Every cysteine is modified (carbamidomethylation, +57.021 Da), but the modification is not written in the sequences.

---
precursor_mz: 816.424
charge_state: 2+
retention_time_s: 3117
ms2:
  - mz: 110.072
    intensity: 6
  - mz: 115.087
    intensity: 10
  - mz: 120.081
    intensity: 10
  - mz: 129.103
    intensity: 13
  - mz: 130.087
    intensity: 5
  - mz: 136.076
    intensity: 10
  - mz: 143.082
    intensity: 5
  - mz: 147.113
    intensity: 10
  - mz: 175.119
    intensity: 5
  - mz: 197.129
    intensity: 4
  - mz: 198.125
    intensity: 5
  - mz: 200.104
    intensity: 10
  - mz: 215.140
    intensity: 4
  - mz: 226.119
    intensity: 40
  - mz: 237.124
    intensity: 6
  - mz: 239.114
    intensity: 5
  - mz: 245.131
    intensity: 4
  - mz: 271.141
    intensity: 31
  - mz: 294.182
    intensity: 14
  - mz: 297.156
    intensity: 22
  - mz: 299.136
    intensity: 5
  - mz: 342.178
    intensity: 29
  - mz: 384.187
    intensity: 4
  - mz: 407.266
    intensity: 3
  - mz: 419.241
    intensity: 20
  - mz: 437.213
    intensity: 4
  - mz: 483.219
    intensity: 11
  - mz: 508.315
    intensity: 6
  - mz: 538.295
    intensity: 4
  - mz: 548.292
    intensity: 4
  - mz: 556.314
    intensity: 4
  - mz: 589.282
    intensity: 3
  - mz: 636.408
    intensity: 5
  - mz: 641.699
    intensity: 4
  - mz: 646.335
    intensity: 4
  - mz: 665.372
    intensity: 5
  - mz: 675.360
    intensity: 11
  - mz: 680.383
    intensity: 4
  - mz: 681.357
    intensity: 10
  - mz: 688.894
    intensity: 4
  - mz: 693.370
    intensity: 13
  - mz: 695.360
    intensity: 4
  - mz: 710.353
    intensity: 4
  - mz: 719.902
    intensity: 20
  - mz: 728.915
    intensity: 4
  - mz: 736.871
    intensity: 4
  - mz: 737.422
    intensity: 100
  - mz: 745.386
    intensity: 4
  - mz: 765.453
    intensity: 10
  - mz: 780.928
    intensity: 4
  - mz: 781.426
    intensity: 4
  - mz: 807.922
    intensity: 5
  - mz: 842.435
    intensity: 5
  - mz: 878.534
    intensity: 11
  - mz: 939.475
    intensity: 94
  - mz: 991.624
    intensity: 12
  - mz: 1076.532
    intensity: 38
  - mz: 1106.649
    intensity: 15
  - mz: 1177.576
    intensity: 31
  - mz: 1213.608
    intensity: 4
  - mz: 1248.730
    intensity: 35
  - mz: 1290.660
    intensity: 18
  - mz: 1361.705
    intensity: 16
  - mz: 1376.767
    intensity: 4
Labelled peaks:
175.12  y_1
419.24  y_3
548.29  y_4
695.36  y_5
939.48  y_7
1076.53  y_8
1177.58  y_9
1290.66  y_10
1361.71  y_11
681.36  y_11++
745.39  y_12++
143.08  b_2
271.14  b_3
342.18  b_4
556.31  b_6
693.37  b_7
1213.61  b_11
736.87  y_12-NH3++
538.30  b_6-H2O
675.36  b_7-H2O
115.09  a_2
665.37  a_7
197.13  int. LT-H2O
200.10  int. AQ
215.14  int. LT
239.11  int. TH
245.13  int. PF
110.07  imm(H)
120.08  imm(F)
Hits: {"AAQALTHPFFEPFR": 0.99}
Modifications: none; Elemental formula: C78H110N20O19; Share of listed intensity explained: 50%; Source protein: Mitogen-activated protein kinase 13 (MAPK13, O15264); Residues whose order the peaks leave open: P8-F9, P12-F13

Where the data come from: This sample is of Homo sapiens origin. Fragmentation used: HCD.